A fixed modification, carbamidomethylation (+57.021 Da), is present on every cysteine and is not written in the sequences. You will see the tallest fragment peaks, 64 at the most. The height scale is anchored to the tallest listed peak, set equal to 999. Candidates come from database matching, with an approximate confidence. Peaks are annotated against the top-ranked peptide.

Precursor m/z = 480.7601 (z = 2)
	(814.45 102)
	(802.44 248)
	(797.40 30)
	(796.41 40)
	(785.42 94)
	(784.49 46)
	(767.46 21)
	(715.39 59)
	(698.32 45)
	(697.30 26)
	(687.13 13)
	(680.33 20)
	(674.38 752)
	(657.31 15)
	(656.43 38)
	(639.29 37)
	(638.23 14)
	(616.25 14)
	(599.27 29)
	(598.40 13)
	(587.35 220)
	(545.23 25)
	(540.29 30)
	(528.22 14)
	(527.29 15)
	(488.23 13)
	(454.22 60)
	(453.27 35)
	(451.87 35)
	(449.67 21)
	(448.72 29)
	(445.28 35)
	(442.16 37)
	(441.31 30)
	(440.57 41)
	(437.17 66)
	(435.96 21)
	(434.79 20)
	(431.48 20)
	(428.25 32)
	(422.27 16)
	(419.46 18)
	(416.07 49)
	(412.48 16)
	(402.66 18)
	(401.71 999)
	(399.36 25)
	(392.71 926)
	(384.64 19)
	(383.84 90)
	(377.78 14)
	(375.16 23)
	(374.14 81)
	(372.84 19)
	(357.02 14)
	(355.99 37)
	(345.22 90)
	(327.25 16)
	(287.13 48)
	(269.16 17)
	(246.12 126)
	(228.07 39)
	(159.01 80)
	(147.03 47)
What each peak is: y1 +K = 147.03, y2 +V = 246.12, y3 +V = 345.22, y6 +NGA = 587.35, y7 +S = 674.38, y8 +Q = 802.44, y8++ = 401.71, b2 +SA = 159.01, b3 +Q = 287.13, b4 +S = 374.14, b5 +N = 488.23, b6 +G = 545.23, b8 +AV = 715.39, b9 +V = 814.45, y7-H2O = 656.43, y8-H2O = 784.49, y8-NH3 = 785.42, y8-H2O++ = 392.71, b7-NH3 = 599.27, b8-H2O = 697.30, b8-NH3 = 698.32, b9-H2O = 796.41, b4 M+1 = 375.16
Peptide candidates:
* SAQSNGAVVK (99%)
PTMs: none
Calculated monoisotopic mass: 959.5036 Da
Explained intensity: 79%
Bonds covered: 8 of 9
Observed mass: 959.506 Da
Specificity: one end was not made by the enzyme

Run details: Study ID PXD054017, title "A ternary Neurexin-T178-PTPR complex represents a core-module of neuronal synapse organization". Species in the dataset: Mus musculus and Rattus norvegicus. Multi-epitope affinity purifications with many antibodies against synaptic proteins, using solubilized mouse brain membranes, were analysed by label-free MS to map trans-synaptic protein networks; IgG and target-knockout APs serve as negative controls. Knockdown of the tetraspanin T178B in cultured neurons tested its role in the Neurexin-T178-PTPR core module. Cleavage enzyme: trypsin. Tandem mass spectra were obtained by CID. MS2 resolution: low (0.5 m/z tolerance).